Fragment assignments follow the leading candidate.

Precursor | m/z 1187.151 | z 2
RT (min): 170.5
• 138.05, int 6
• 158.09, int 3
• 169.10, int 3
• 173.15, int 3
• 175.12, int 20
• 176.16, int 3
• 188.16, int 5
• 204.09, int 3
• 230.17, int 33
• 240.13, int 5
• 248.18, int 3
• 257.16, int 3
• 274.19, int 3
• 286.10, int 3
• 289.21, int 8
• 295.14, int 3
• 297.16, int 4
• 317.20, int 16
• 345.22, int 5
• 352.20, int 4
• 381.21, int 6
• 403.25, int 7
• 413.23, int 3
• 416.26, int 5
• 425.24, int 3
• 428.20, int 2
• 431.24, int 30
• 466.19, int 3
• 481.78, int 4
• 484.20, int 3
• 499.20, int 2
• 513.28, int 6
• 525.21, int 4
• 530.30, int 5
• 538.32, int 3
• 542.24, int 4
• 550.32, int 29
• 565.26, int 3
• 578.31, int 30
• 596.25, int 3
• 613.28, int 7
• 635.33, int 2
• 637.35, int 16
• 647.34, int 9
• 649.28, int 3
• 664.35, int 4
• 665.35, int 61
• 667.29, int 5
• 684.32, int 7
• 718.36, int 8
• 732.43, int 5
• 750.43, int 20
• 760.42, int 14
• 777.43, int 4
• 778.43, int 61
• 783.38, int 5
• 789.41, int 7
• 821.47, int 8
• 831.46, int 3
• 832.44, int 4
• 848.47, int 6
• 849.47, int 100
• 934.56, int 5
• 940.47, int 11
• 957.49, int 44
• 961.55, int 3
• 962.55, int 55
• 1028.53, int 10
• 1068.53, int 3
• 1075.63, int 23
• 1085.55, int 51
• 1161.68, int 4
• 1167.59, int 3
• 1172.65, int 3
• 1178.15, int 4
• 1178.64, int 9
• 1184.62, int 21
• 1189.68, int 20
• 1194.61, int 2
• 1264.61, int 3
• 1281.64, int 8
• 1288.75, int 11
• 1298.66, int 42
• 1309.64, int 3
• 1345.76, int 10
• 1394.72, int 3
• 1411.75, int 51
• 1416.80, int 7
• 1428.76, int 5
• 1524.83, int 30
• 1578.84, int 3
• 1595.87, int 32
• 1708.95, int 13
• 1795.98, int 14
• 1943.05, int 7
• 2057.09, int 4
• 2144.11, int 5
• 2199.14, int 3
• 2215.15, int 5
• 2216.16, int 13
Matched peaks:
- y1-NH3, 158.09
- internal-AP, 169.10
- y1, 175.12
- whole tag, 230.17
- internal-APA, 240.13
- y2-NH3, 257.16
- y2, 274.19
- a1, 289.21
- internal-GAPA, 297.16
- b1, 317.20
- y3, 345.22
- a2, 403.25
- b2-H2O, 413.23
- y4, 416.26
- internal-PAAGM, 428.20
- b2, 431.24
- y5-NH3, 513.28
- y5, 530.30
- internal-PAAGMN, 542.24
- a3, 550.32
- b3, 578.31
- a4, 637.35
- b4-H2O, 647.34
- b4, 665.35
- y7, 718.36
- a5, 750.43
- b5-H2O, 760.42
- b5, 778.43
- y8, 789.41
- a6, 821.47
- b6-H2O, 831.46
- b6-NH3, 832.44
- b6, 849.47
- a7, 934.56
- y10-NH3, 940.47
- y10, 957.49
- b7, 962.55
- y11, 1028.53
- y12-NH3, 1068.53
- b8, 1075.63
- y12, 1085.55
- a9, 1161.68
- y13-NH3, 1167.59
- b9-NH3, 1172.65
- parent-H2O++, 1178.15
- parent-NH3++, 1178.64
- y13, 1184.62
- b9, 1189.68
- y14-NH3, 1281.64
- b10, 1288.75
- y14, 1298.66
- b11, 1345.76
- y15-NH3, 1394.72
- y15, 1411.75
- b12, 1416.80
- y16, 1524.83
- y17-NH3, 1578.84
- y17, 1595.87
- y18, 1708.95
- y19, 1795.98
- y20, 1943.05
- y21, 2057.09
Shortlist: {"[TMT6plex]-SNFSLAILNVGAPAAGMNAAVR": "very high"}
Mods: a TMT 6/10/11-plex tag on the N-terminus | Theoretical neutral mass: 2372.2837 Da | Intensity explained: 87% | Bonds covered: 19 of 21 | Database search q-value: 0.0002 | Protein's organism: Homo sapiens | Stretches of unproven order: P13-A14, G16-M17

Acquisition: Derived from Homo sapiens. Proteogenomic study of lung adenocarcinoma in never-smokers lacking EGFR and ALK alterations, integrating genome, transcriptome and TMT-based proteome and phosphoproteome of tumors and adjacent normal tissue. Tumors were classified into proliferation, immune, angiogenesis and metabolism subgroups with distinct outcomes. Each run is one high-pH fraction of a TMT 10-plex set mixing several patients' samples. Sample conditions: material: lung tissue; clinical group: never-smoker lung adenocarcinoma without EGFR or ALK alteration; extract: tryptic peptides, high-pH reversed-phase fraction, global proteome; fraction: 24. The digestion used trypsin. Instrument: Q Exactive (fragmentation by HCD).